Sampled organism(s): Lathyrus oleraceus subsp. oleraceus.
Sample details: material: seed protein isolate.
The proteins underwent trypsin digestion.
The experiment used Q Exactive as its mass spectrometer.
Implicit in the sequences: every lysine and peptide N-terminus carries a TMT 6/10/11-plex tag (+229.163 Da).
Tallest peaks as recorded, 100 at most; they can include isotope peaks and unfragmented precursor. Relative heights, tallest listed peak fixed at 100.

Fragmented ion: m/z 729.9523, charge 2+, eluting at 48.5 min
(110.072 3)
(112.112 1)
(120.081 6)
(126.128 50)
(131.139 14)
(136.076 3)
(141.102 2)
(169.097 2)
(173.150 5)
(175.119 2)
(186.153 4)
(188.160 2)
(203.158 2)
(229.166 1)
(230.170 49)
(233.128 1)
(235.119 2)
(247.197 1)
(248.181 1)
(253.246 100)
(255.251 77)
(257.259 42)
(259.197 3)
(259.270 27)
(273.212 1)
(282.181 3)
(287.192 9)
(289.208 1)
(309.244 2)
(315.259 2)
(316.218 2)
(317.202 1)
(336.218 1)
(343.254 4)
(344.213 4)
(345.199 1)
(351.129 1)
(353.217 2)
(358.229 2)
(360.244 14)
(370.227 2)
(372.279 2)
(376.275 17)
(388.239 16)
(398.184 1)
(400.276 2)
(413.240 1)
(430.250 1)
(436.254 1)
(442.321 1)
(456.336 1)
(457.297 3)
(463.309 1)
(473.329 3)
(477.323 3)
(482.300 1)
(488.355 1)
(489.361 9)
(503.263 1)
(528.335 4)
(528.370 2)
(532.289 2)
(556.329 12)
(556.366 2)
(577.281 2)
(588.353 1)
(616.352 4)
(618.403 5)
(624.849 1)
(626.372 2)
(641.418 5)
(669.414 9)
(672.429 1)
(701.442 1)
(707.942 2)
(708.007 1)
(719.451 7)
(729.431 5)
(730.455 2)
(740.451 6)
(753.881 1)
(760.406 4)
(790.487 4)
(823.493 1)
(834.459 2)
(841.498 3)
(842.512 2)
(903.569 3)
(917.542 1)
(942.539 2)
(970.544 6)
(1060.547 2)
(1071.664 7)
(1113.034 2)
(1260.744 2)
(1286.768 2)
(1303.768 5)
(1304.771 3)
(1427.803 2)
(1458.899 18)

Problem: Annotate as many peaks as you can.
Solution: 126.13 -> reporter ion, 230.17 -> whole tag, 1458.90 -> precursor, 376.28 -> y1, 388.24 -> b2, 360.24 -> a2, 131.14 -> reporter ion, 556.33 -> b4, 287.19 -> b1, 669.41 -> b5, 489.36 -> y2, 719.45 -> y4, 1071.66 -> y8, 740.45 -> b6, 970.54 -> b8, 641.42 -> a5, 618.40 -> y3, 528.34 -> a4, 790.49 -> y5, 259.20 -> a1, 841.50 -> b7, 903.57 -> y6, 457.30 -> a3, 282.18 -> internal-PAL, 370.23 -> b2-H2O, 353.22 -> internal-PALA, 823.49 -> b7-H2O, 701.44 -> y4-H2O

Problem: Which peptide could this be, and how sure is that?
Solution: GTPALATEIK
How sure: 99%
Also possible: none in contention

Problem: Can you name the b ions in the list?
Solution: b1, b2, b4, b5, b6, b7 and b8.

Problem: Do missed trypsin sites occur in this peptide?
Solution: The peptide contains none.